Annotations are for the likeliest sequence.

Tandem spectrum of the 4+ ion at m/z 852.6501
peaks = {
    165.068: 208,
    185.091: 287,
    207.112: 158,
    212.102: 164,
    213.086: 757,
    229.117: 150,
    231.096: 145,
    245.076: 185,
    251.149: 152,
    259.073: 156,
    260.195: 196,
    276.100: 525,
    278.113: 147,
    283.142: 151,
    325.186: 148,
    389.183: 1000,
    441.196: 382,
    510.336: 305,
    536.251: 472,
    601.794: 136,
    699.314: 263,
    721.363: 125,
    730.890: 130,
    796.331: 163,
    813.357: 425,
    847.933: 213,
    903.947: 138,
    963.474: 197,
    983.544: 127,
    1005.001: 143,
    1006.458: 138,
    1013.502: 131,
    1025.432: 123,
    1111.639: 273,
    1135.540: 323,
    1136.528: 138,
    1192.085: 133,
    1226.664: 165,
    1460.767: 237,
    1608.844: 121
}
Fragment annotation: 185.091 is int. PD-CO, 212.102 is b(2)-CH4SO, 213.086 is int. PD, 229.117 is int. DI, 231.096 is int. ET, 245.076 is int. DE, 251.149 is int. HI, 259.073 is b(2)-NH3, 260.195 is y(2), 276.100 is b(2), 278.113 is int. YN, 325.186 is b(3)-CH4SO, 389.183 is b(3), 441.196 is int. PDID, 510.336 is y(4), 536.251 is b(4), 699.314 is b(5), 730.890 is y(12)++, 796.331 is b(6)-NH3, 813.357 is b(6), 847.933 is y(14)++, 903.947 is y(15)-NH3++, 983.544 is y(8), 1005.001 is y(17)-NH3++, 1013.502 is y(17)++, 1025.432 is b(8), 1111.639 is y(9), 1135.540 is y(19)++, 1136.528 is p+++, 1192.085 is y(20)++, 1226.664 is y(10), 1460.767 is y(12)
Peptide call: M(+15.99)QLFYNPDIDETTESFSFDKEESKHIIK, probability 0.99
Modified residues: oxidation on M1; Elemental formula: C152H227N35O52S; Theoretical neutral mass: 3406.5915 Da; Bonds covered: 15 of 27; Protein's organism: Flavobacterium johnsoniae; Precursor neutral mass: 3406.571 Da; Residues whose order the peaks leave open: M1-Q2, P7-D8, D10-E11, T12-E14, S15-F16, S17-F18, E21-K24, H25-I26, I27-K28

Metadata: Organism of origin: Flavobacterium johnsoniae UW101. Digest: trypsin. Source instrument: Orbitrap Fusion Lumos.